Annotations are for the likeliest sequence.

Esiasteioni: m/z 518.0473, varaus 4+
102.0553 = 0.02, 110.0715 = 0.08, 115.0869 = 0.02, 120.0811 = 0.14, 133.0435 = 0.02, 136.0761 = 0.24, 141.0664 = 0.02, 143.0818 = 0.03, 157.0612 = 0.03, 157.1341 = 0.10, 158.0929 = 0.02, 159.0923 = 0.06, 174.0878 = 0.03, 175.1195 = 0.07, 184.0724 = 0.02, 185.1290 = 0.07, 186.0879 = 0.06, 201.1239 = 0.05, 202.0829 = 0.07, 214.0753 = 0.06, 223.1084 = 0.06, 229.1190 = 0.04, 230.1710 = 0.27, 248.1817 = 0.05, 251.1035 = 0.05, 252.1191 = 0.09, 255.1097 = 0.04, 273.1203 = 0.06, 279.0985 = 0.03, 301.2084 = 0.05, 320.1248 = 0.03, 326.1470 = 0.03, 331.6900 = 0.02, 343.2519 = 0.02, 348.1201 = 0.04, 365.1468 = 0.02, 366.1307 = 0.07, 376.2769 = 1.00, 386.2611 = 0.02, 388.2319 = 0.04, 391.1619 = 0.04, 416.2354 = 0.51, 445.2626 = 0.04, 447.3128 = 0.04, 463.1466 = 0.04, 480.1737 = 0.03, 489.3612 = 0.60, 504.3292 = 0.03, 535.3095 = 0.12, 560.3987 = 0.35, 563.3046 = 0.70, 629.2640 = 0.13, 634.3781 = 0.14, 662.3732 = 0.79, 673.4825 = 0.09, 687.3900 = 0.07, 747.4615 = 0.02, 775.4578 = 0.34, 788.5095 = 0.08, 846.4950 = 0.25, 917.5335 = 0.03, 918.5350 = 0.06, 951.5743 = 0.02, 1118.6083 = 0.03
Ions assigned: 115.0869 internal AA-CO; 120.0811 imm F; 136.0761 imm Y; 143.0818 internal AA; 157.1341 internal LA-CO; 158.0929 internal AN-CO; 174.0878 internal NS-CO; 184.0724 internal NS-H2O; 185.1290 internal LA; 186.0879 internal AN; 201.1239 internal DL-CO; 202.0829 internal NS; 223.1084 internal SY-CO; 229.1190 internal DL; 230.1710 intact tag; 251.1035 internal SY; 255.1097 internal ANS-H2O; 273.1203 internal ANS; 279.0985 internal YD; 301.2084 b1; 348.1201 internal SYD-H2O; 365.1468 internal NSY; 366.1307 internal SYD; 376.2769 y1; 416.2354 b2; 480.1737 internal NSYD; 489.3612 y2; 535.3095 a3; 560.3987 y3; 563.3046 b3; 634.3781 a4; 662.3732 b4; 673.4825 y4; 747.4615 a5; 775.4578 b5; 788.5095 y5; 846.4950 b6; 917.5335 b7; 951.5743 y6; 1118.6083 b9
Proposed peptide: (tmt)-ADFVLAANSYDLAIK(tmt)
Reliability: near certain
Could also be: none in contention
Theoretical neutral mass: 2068.1610 Da; Precursor mass error: -0.5 ppm; Backbone bonds with an ion: 13 of 14; From protein: Peptidyl-prolyl cis-trans isomerase FKBP8 (FKBP8, Q14318); Location: 235-249; Species: Homo sapiens; Precursor neutral mass: 2068.160 Da; Residues the ladder does not order: N8-S9

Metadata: The biological material was derived from Homo sapiens. Sample details: strain: iPSC line with NKX2-1 GFP and SFTPC tdTomato reporters; material: iPSC-derived alveolar epithelial type 2 cells; genotype: doxycycline-inducible KRAS G12D in AAVS1; extract: whole proteome; tmt mix: doxycycline vs vehicle. The peptides result from digestion with trypsin. Mass spectrometer used: Q Exactive HF-X. Note that fragments of known charge are reported as if singly charged.